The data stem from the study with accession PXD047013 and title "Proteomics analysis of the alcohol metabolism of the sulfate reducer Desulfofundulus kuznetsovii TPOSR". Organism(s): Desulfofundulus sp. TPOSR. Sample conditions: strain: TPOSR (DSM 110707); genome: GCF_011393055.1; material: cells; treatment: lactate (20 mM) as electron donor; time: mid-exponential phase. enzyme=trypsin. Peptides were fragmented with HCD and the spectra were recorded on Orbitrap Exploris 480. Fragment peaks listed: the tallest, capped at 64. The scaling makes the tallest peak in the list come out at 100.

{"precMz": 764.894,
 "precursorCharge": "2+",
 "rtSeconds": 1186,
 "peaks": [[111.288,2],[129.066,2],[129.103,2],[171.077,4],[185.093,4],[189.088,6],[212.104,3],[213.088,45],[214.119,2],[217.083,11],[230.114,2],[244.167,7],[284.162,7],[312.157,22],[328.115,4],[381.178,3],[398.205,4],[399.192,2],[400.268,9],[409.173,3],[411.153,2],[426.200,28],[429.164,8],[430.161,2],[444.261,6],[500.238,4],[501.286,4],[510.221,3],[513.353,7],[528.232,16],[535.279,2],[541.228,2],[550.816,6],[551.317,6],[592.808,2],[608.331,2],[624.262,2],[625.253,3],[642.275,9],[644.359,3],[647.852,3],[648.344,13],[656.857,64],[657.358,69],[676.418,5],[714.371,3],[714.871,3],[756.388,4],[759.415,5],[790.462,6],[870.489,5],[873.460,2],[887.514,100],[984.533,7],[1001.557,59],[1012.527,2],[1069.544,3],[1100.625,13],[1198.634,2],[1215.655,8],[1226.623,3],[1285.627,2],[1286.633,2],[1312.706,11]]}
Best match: TDPDVNPNYIRPK [99%]
PTMs: none | Chemical formula: C67H105N19O22 | Cleavages seen: 11 of 12 | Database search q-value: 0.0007 | Precursor neutral mass: 1527.773 Da | Cleavage: one end was not made by the enzyme | Order not shown by the fragments: P12-K13
Fragment ions:
129.103	y1-H2O
185.093	int(DP-CO)
189.088	a2
212.104	int(NP)
213.088	int(DP)
214.119	int(VN)
217.083	b2
244.167	y2
312.157	int(PDV)
328.115	int(DPD)
400.268	y3
411.153	b4-H2O
426.200	int(PDVN)
429.164	b4
444.261	y7²⁺
500.238	a5
501.286	y8²⁺
510.221	b5-H2O
513.353	y4
528.232	b5
550.816	y9²⁺
551.317	y9²⁺ iso1
608.331	y10²⁺
624.262	b6-H2O
625.253	b6-NH3
642.275	b6
647.852	y11-H2O²⁺
648.344	y11-NH3²⁺
656.857	y11²⁺
657.358	y11²⁺ iso1
676.418	y5
714.371	y12²⁺
714.871	y12²⁺ iso1
756.388	precursor-NH3²⁺
790.462	y6
870.489	y7-NH3
887.514	y7
984.533	y8-NH3
1001.557	y8
1100.625	y9
1198.634	y10-NH3
1215.655	y10
1285.627	b11
1286.633	b11 iso1
1312.706	y11